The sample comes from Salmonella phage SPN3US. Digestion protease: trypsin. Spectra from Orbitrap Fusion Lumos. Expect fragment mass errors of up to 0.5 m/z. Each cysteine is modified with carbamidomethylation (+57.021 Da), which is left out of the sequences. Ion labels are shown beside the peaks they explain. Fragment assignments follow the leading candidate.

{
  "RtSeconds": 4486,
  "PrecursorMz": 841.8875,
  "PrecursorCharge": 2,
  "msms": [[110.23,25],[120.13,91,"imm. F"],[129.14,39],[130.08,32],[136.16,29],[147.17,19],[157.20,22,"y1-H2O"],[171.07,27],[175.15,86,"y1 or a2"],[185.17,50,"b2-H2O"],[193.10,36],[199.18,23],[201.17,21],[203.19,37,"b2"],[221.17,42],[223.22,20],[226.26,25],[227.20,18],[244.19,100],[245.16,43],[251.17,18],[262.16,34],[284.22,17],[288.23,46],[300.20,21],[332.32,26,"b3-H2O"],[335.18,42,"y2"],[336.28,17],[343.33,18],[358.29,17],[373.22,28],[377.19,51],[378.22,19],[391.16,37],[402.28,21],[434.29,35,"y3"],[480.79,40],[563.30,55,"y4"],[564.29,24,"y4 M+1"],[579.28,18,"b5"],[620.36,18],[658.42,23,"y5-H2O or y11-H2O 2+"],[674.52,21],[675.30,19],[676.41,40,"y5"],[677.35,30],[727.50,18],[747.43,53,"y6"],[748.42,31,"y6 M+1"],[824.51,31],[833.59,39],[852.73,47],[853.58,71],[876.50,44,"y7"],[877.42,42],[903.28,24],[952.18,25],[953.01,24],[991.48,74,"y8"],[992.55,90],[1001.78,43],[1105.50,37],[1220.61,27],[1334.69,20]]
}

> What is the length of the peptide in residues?
Residues: 14.

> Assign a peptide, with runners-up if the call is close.
#1 TTFNDLDEALEVCR: almost certain